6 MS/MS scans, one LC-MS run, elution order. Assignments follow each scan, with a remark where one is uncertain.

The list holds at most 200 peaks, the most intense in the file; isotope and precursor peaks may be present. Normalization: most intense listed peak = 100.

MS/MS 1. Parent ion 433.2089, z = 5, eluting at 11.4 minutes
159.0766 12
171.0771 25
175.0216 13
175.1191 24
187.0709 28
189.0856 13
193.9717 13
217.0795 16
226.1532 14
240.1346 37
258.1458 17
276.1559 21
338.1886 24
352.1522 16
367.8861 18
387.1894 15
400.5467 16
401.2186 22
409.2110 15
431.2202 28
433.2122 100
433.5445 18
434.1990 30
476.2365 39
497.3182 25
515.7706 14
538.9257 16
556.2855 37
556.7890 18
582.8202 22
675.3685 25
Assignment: ESTEEKPKDAADGEAKAEEK (prob. 0.90)
Peaks accounted for:
189.09 → a2
217.08 → b2
258.15 → y2-H2O
276.16 → y2
338.19 → y6^2
387.19 → y3-H2O
431.22 → y8^2
433.21 → precursor^5
476.24 → y4
675.37 → y6

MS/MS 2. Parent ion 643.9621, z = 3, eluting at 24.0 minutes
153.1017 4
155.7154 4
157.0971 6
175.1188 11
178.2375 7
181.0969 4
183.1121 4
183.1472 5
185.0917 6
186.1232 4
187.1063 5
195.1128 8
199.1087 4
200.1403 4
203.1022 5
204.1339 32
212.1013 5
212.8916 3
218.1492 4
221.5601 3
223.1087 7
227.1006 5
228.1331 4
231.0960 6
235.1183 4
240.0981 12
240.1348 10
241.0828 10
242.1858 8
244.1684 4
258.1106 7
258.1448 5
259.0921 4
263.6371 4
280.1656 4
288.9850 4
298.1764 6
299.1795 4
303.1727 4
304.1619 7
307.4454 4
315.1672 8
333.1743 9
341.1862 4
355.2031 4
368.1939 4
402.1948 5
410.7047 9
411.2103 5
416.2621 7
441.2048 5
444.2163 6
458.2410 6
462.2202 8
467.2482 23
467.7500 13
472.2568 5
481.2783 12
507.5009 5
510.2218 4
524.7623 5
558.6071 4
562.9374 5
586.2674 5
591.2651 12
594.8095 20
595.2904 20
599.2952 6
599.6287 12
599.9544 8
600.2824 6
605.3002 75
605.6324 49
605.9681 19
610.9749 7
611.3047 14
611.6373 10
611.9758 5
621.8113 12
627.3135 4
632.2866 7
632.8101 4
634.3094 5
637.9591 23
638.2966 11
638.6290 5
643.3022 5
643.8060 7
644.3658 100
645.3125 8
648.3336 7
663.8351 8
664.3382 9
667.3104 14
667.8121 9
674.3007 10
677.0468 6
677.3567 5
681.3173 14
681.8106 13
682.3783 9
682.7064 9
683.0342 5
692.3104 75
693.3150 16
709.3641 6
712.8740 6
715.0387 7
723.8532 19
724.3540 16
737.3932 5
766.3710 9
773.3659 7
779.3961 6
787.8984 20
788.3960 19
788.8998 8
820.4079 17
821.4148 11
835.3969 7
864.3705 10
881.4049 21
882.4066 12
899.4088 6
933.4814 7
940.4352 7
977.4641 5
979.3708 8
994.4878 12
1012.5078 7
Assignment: EQKLS[Phospho]TDDLKTEEEGK (prob. 0.75) / EQKLST[Phospho]DDLKTEEEGK (prob. 0.25)
These differ only in where the modification sits.
Peaks accounted for (top candidate):
185.09 → b3-NH3^2
186.12 → y2-H2O
187.11 → y2-NH3
203.10 → int TE-CO
204.13 → y2
231.10 → int TE
240.10 → b2-H2O
241.08 → b2-NH3
242.19 → int KL
258.11 → b2
259.09 → int EE
315.17 → y3-H2O
333.17 → y3
368.19 → b3-H2O
402.19 → y7-NH3^2
410.70 → y7^2
411.21 → y7^2 iso1
444.22 → y4-H2O
458.24 → y8-H2O^2
462.22 → y4
467.25 → y8^2
467.75 → y8^2 iso1
481.28 → b4-H2O
524.76 → y9^2
591.27 → y5
611.30 → precursor-H3PO4^3
611.64 → precursor-H3PO4^3 iso1
611.98 → precursor-H3PO4^3 iso2
632.81 → y11^2
637.96 → precursor-H2O^3
638.30 → precursor-H2O^3 iso1
638.63 → precursor-H2O^3 iso2
667.31 → y12-H3PO4^2
667.81 → y12-H3PO4^2 iso1
674.30 → y6-H2O
692.31 → y6
693.32 → y6 iso1
723.85 → y13-H3PO4^2
724.35 → y13-H3PO4^2 iso1
787.90 → y14-H3PO4^2
788.40 → y14-H3PO4^2 iso1
788.90 → y14-H3PO4^2 iso2
820.41 → y7
821.41 → y7 iso1
899.41 → b8-H3PO4
933.48 → y8
979.37 → b8-H2O
1012.51 → b9-H3PO4

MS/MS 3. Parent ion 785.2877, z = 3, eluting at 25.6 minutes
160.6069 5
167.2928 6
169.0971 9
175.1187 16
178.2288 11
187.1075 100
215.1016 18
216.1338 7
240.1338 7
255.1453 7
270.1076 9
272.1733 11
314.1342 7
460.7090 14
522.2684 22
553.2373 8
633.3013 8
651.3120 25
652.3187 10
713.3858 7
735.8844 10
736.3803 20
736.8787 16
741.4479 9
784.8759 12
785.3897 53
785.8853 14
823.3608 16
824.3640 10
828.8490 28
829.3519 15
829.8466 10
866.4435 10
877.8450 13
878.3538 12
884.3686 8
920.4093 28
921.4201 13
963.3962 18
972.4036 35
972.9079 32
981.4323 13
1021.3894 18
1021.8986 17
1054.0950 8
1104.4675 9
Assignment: DVGTEPRS[Phospho]DDDS[Phospho]PGDESYPR (prob. 0.80) / DVGT[Phospho]EPRSDDDS[Phospho]PGDESYPR (prob. 0.10)
These differ only in where the modification sits.
Peaks accounted for (top candidate):
175.12 → y1
187.11 → a2
215.10 → b2
255.15 → y2-NH3
270.11 → int PGD
272.17 → y2
460.71 → y8^2
522.27 → y4
633.30 → y5-H2O
651.31 → y5
652.32 → y5 iso1
823.36 → y7
824.36 → y7 iso1
877.85 → y15-H3PO4^2
878.35 → y15-H3PO4^2 iso1
920.41 → y8
921.42 → y8 iso1
1021.39 → y18-H3PO4^2
1021.90 → y18-H3PO4^2 iso1
1104.47 → y10-H3PO4

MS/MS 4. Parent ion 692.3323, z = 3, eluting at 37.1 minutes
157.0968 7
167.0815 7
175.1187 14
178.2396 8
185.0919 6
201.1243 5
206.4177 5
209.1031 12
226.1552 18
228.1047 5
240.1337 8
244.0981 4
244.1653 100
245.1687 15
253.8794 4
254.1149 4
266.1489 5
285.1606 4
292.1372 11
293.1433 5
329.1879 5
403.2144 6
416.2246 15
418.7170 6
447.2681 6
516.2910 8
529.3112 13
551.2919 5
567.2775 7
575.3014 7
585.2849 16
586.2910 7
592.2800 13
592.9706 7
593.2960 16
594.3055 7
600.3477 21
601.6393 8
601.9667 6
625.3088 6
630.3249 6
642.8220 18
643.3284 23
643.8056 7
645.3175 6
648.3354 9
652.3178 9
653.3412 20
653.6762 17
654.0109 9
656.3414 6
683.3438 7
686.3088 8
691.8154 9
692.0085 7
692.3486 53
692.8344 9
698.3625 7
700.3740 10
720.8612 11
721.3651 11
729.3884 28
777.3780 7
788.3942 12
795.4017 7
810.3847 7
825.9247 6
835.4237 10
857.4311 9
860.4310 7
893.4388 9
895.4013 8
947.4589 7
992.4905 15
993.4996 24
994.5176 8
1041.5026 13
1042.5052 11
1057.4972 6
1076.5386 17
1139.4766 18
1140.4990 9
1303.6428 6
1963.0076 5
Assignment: GVTS[Phospho]PLHTDTEKEAISPGR (prob. 0.95)
Peaks accounted for:
157.10 → b2
175.12 → y1
240.13 → b3-H2O
329.19 → y3
416.22 → y4
529.31 → y5
593.30 → y11-NH3^2
600.35 → y6
643.33 → y12-H2O^2
643.81 → y12-NH3^2
652.32 → y12^2
720.86 → y13^2
721.37 → y13^2 iso1
729.39 → y7
825.92 → y15^2
860.43 → y16-H3PO4^2
1303.64 → y12

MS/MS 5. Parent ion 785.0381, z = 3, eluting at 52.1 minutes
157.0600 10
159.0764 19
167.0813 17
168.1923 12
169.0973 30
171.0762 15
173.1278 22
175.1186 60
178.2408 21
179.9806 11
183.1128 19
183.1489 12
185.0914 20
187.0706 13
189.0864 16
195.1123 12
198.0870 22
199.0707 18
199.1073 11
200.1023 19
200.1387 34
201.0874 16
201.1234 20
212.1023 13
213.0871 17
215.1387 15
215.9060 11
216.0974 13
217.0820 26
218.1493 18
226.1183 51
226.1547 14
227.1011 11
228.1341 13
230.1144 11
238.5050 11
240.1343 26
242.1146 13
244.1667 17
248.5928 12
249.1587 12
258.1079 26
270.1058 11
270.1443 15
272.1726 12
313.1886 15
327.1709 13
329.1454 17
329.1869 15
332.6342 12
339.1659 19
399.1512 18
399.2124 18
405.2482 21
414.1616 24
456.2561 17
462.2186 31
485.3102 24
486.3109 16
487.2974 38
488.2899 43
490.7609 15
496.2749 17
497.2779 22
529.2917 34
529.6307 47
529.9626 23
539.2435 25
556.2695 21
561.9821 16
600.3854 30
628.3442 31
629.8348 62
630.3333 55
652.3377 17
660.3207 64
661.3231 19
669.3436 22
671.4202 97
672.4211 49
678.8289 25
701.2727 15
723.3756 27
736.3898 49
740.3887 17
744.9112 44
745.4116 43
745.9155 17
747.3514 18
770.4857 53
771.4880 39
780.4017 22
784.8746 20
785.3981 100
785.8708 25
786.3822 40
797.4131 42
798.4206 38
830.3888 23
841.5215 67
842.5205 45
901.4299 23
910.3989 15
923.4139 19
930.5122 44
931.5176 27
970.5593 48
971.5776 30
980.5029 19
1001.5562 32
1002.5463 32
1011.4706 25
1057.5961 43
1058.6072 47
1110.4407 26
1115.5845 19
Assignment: QVQEAIAGISSAAQAT[Phospho]SPTDEAK (prob. 0.70) / QVQEAIAGISSAAQATS[Phospho]PTDEAK (prob. 0.25)
These differ only in where the modification sits.
Peaks accounted for (top candidate):
200.14 → a2
201.12 → y2-NH3
212.10 → int SAA-H2O
218.15 → y2
228.13 → b2
230.11 → int SAA
313.19 → int AIAG
329.15 → int QEA
339.17 → b3-NH3
462.22 → y4
539.24 → b5-NH3
556.27 → b5
652.34 → b6-NH3
660.32 → y6
661.32 → y6 iso1
740.39 → b7
747.35 → y7
797.41 → b8
798.42 → b8 iso1
830.39 → y8-H3PO4
901.43 → y9-H3PO4
980.50 → b10-NH3
1110.44 → y10-NH3

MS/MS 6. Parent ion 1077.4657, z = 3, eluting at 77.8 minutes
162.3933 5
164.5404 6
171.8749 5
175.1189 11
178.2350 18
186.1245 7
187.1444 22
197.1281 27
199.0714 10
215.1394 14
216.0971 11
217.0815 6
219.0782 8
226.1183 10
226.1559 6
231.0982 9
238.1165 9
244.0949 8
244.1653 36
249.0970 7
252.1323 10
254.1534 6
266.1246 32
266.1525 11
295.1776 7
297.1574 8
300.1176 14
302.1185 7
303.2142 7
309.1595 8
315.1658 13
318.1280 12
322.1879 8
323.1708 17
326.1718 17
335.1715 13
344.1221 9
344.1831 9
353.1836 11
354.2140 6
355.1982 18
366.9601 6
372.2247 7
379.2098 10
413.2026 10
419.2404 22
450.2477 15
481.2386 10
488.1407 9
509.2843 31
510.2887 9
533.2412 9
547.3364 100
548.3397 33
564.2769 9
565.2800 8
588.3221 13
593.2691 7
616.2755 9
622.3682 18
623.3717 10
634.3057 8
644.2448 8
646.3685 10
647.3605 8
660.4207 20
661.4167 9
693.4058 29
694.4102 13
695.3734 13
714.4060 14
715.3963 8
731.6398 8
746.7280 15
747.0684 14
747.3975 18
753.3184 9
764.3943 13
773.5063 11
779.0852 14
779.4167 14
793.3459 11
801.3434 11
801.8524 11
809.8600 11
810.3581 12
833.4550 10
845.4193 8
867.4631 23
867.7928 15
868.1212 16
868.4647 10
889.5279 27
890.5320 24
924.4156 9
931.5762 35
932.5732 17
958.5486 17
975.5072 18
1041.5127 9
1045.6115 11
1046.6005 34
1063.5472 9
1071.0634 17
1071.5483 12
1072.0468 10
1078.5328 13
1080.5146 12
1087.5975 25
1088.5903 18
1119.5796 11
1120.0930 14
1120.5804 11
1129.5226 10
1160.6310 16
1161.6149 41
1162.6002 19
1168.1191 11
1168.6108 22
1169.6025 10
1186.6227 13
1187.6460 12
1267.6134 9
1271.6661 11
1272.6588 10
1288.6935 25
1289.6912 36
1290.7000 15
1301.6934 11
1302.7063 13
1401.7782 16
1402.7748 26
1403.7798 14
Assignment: LTESMTNVLEGDS[Phospho]MDQDVES[Phospho]PVAIHQPK (prob. 0.55) / LTESMT[Phospho]NVLEGDSMDQDVES[Phospho]PVAIHQPK (prob. 0.25) / LTES[Phospho]MTNVLEGDSMDQDVES[Phospho]PVAIHQPK (prob. 0.10)
These differ only in where the modification sits.
Peaks accounted for (top candidate):
187.14 → a2
197.13 → b2-H2O
215.14 → b2
226.16 → y2-H2O
244.17 → y2
297.16 → int TNV-H2O
300.12 → int TES-H2O
315.17 → int TNV
318.13 → int TES
322.19 → int AIH
326.17 → b3-H2O
344.18 → b3
354.21 → y3-H2O
355.20 → y3-NH3
372.22 → y3
379.21 → int IHQ
413.20 → b4-H2O
450.25 → int AIHQ
509.28 → y4
510.29 → y4 iso1
622.37 → y5
623.37 → y5 iso1
634.31 → y11-NH3^2
646.37 → int PVAIHQ
693.41 → y6
694.41 → y6 iso1
889.53 → y8
890.53 → y8 iso1
958.55 → y9-H3PO4
1087.60 → y10-H3PO4
1267.61 → y11-NH3
1301.69 → y12-H3PO4
1302.71 → y12-H3PO4 iso1

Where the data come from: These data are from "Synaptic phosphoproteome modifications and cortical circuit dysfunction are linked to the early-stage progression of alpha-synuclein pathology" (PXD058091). The sample was obtained from Mus musculus. Cortex homogenized in ammonium bicarbonate with inhibitors, acetone precipitated, reduced/alkylated (iodoethanol), barocycler trypsin digestion, C18 desalting, PolyMAC phosphopeptide enrichment; nanoLC C18 160-min gradient, Orbitrap Fusion Lumos DDA HCD. Sample conditions: strain: C57; material: sensorimotor cortex homogenate; treatment: monomeric alpha-synuclein (control); time: 3 months post-injection; extract: phosphopeptide enrichment (PolyMAC). The proteins had been digested by trypsin. MS/MS on Orbitrap Fusion Lumos, fragmentation by HCD.